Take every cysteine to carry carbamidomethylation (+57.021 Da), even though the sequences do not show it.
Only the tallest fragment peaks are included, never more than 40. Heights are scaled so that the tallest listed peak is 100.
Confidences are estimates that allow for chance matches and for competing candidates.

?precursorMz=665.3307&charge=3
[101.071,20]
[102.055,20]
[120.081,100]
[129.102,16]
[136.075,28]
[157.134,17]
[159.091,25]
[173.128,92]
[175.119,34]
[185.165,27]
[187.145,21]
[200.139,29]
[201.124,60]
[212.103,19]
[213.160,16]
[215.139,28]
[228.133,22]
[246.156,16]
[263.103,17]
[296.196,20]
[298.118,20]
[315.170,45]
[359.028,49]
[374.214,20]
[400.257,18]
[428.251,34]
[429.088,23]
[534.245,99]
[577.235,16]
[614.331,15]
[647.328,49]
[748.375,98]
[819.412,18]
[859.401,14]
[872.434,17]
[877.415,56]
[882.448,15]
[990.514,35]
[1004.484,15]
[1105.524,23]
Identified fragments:
| m/z | ion |
|---|---|
| 101.071 | imm. Q |
| 102.055 | imm. E |
| 120.081 | imm. F |
| 159.091 | imm. W |
| 173.128 | a2 |
| 175.119 | y1 |
| 187.145 | internal TL-CO |
| 200.139 | internal NI-CO |
| 201.124 | b2 |
| 215.139 | internal TL |
| 228.133 | internal NI |
| 246.156 | y2 |
| 263.103 | internal FD |
| 315.170 | b3 |
| 374.214 | y3 |
| 400.257 | a4 |
| 428.251 | b4 |
| 534.245 | y4 |
| 614.331 | b5 |
| 647.328 | y5 |
| 748.375 | y6 |
| 859.401 | y7-H2O |
| 872.434 | b7-NH3 |
| 877.415 | y7 |
| 990.514 | y8 |
| 1004.484 | b8 |
| 1105.524 | y9 |
Potential peptides:
- TVNIWQFDLETLCQAR (confidence 0.99)
Modifications: only the fixed ones
Formula: C88H136N24O27S
Theoretical neutral mass: 1992.9727 Da
Species: Homo sapiens
Observed mass: 1992.970 Da

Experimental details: Sample: Homo sapiens. Experimental condition: material: prostate tissue, FFPE radical prostatectomy; extract: whole cell protein extract, FASP digest; method: super-SILAC spike-in, SAX fractionation, Q Exactive. The protein sample was treated with trypsin for digestion. The method of fragmentation was HCD.